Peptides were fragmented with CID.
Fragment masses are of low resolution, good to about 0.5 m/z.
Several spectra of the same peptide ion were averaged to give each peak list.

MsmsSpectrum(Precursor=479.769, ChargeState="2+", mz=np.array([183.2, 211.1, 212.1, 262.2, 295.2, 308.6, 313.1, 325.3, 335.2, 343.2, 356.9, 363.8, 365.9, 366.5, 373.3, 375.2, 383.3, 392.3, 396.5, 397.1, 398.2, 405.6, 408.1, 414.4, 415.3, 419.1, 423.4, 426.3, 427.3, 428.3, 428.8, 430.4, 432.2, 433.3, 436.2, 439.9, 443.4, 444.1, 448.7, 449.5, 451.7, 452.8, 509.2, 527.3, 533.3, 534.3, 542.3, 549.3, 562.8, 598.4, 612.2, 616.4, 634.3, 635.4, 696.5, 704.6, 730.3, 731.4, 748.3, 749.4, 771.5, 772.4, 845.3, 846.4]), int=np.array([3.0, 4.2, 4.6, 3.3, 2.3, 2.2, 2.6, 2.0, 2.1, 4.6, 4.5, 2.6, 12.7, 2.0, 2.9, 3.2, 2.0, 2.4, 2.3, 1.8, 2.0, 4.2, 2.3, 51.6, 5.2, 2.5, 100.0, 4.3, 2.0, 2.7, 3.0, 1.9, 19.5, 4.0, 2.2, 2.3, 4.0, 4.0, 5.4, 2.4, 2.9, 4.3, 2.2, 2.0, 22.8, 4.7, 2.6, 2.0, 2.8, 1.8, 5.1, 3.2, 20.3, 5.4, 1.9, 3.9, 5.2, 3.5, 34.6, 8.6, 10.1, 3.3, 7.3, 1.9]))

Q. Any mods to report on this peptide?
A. The answer is no.

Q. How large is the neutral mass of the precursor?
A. Multiplying (m/z − 1.00728) by 2 gives a neutral mass of 957.523 Da.

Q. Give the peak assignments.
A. 262.2 y2 +SR | 375.2 y3 +L | 432.2 y4 +G | 533.3 y5 +T | 634.3 y6 +T | 748.3 y7 +N | 423.4 y8²⁺ +P | 211.1 b2 +LP | 426.3 b4 +NT | 527.3 b5 +T | 730.3 y7-H2O | 365.9 y7-H2O²⁺ | 414.4 y8-H2O²⁺ | 408.1 b4-H2O | 509.2 b5-H2O | 183.2 a2 | 398.2 a4 | 433.3 y4+i | 534.3 y5+i | 635.4 y6+i | 749.4 y7+i

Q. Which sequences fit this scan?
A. LPNTTGLSR
Match confidence: confident, 99%

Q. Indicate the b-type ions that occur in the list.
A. b2, b4 and b5.

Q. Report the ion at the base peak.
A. The signal at m/z 423.4 corresponds to y8²⁺, namely the last 8 residues (PNTTGLSR), charge 2+.

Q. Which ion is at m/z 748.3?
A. m/z 748.3 represents y7, namely the last 7 residues (NTTGLSR), charge 1+.